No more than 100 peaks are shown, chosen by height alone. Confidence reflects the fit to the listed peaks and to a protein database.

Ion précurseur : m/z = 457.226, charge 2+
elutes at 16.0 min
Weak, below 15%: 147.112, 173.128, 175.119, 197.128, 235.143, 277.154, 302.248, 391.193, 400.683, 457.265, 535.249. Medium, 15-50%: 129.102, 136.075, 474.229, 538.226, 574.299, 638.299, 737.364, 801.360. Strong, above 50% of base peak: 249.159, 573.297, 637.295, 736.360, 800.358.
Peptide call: IYVM(ox)SER
How sure: 99%
Chemical formula: C39H64N10O13S
Theoretical neutral mass: 912.4375 Da
Backbone bonds with an ion: 5 of 6
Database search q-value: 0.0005
Protein: Uncharacterized protein (SS50377_15494, V6LL83)
Organism: Spironucleus salmonicida
Precursor neutral mass: 912.437 Da
Fragment matches:
| m/z | ion |
|---|---|
| 136.075 | immonium Y |
| 175.119 | y1 |
| 249.159 | a2 |
| 277.154 | b2 |
| 391.193 | y3 |
| 400.683 | y6^2 |
| 474.229 | y4-64 |
| 538.226 | y4 |
| 573.297 | y5-64 |
| 574.299 | y5-64 13C |
| 637.295 | y5 |
| 638.299 | y5 13C |
| 736.360 | y6-64 |
| 737.364 | y6-64 13C |
| 800.358 | y6 |
| 801.360 | y6 13C |

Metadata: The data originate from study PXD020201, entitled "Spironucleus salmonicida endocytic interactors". The sample analysed here came from Spironucleus salmonicida. The digestion used trypsin. MS instrument: Orbitrap Fusion Lumos.